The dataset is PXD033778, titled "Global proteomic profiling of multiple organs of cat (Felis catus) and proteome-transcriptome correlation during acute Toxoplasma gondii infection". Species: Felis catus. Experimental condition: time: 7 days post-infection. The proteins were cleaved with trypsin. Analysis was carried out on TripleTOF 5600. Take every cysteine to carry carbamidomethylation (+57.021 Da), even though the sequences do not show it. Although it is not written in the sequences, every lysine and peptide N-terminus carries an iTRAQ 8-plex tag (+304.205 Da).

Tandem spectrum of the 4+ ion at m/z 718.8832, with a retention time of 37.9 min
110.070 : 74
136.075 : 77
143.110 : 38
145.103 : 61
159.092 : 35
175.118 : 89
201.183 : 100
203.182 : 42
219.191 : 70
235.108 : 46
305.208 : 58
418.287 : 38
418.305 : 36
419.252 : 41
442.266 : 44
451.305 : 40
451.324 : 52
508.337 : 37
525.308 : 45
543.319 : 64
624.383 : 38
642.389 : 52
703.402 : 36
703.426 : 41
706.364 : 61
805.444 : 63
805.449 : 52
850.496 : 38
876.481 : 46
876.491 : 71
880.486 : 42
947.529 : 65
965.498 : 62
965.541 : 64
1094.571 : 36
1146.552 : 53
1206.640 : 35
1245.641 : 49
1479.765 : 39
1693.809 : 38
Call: AEFEVHEVYAVDVLVSSGEGK
ID confidence: highly likely, 90%
PTMs: only the fixed ones | Chemical formula: C115[13C]14H202N30[15N]2O41 | Mass error: -2.7 ppm | Intensity explained: 25% | Cleavages seen: 7 of 20 | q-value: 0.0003 | Protein match: Peptidase M24 domain-containing protein (PA2G4, A0ABI7ZN17) | Position in protein: 216-236 | Taxon: Felis catus | Order not fixed by the main ion series: A1-V5, H6-E7, Y9-A10, V11-D12, V13-E19
Fragment annotation: 110.070 [immonium H], 136.075 [immonium Y], 451.324 [y1], 508.337 [y2], 805.444 [y13-H2O²⁺], 880.486 [b5], 1146.552 [b7], 1245.641 [b8], 1479.765 [b10], 1693.809 [b12]
Likely also present: HTVYAALQDFSQVTLR, 3+, precursor 718.39. Ions: 175.118 [y1], 543.319 [b2], 642.389 [b3], 805.449 [b4], 876.491 [b5], 947.529 [b6], 1206.640 [y10]